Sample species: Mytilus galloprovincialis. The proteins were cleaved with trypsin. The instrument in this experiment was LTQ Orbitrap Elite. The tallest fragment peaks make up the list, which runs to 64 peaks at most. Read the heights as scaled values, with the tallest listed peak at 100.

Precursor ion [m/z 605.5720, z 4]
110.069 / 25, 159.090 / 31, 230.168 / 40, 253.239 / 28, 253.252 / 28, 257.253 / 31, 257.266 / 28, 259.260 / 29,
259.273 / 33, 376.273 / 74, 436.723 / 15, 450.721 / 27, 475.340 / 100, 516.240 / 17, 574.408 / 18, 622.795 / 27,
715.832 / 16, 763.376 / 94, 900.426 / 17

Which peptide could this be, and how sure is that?
(tmt)-FEQEHMVNWITSNVVK(tmt)
Estimated probability: 0.99

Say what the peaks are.
- Imm-H, 110.069
- Imm-W, 159.090
- whole tag, 230.168
- y1, 376.273
- b5 2+, 450.721
- y2, 475.340
- b6 2+, 516.240
- y3, 574.408
- b8 2+, 622.795
- b9 2+, 715.832
- b4, 763.376
- b5, 900.426

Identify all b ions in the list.
b4, b5, b6, b8 and b9.

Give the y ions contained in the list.
y1, y2 and y3.